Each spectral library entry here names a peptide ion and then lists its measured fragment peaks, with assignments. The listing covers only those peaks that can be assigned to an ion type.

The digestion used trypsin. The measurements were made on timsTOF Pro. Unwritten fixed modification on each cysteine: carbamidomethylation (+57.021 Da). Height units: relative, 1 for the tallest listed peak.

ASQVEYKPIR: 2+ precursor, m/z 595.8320
269.126=0.14 <b3-H2O+>
287.136=0.03 <b3+>
292.169=0.02 <internal-YK>
330.202=0.01 <y5-NH3++>
357.177=0.01 <internal-QVE>
368.229=0.09 <y3-NH3+>
385.257=0.32 <y3+>
386.204=0.04 <b4+>
392.184=0.02 <internal-VEY>
394.225=0.06 <y6-H2O++>
496.323=0.06 <y4-NH3+>
513.351=0.26 <y4+>
520.275=0.01 <internal-VEYK>
551.305=0.03 <y9-H2O++>
560.315=0.11 <y9++>
586.825=0.04 <precursor-H2O++>
659.388=0.05 <y5-NH3+>
676.415=0.66 <y5+>
805.458=1.00 <y6+>
904.527=0.67 <y7+>
1014.564=0.30 <y8-H2O+>
1032.584=0.15 <y8+>
1190.651=0.37 <precursor+>
Estimated confidence: 0.99

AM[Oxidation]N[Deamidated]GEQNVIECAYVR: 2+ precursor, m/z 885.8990
334.109=0.01 <b3+>
430.157=0.01 <internal-N[Deamidated]GEQ>
437.254=0.01 <y3+>
508.288=0.04 <y4+>
626.307=0.01 <y10++>
648.237=0.04 <b6+>
668.322=0.07 <y5+>
745.248=0.02 <b7-NH3+>
762.275=0.03 <b7+>
797.362=0.15 <y6+>
844.315=0.01 <b8-NH3+>
861.342=0.10 <b8+>
876.886=0.08 <precursor-H2O++>
910.447=0.14 <y7+>
957.398=0.02 <b9-NH3+>
974.427=0.04 <b9+>
1009.509=0.02 <y8+>
1123.566=0.06 <y9+>
1535.693=0.03 <y13-NH3+>
1552.708=0.07 <y13+>
1770.788=1.00 <precursor+>
Estimated confidence: 0.98

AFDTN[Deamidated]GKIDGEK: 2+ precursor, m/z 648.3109
263.105=0.06 <internal-FD>
333.177=0.09 <y3+>
334.142=0.19 <b3+>
414.237=0.03 <internal-N[Deamidated]GKI>
448.204=0.19 <y4+>
530.748=0.13 <y10-NH3++>
539.254=0.20 <y10++>
543.276=0.03 <y5-H2O+>
561.288=0.10 <y5+>
603.782=0.09 <y11-H2O++>
639.311=0.19 <precursor-H2O++>
689.391=0.05 <y6+>
728.391=0.03 <y7-H2O+>
746.403=0.32 <y7+>
843.418=0.14 <y8-H2O+>
848.421=0.05 <b8+>
861.434=0.77 <y8+>
944.473=0.10 <y9-H2O+>
945.431=0.05 <b9-H2O+>
962.480=0.75 <y9+>
963.446=0.10 <b9+>
1059.502=0.07 <y10-H2O+>
1060.504=0.07 <y10-H2O+ M+1>
1077.512=0.44 <y10+>
1207.557=0.03 <y11-NH3+>
1224.578=0.48 <y11+>
1295.613=1.00 <precursor+>
Estimated confidence: 0.99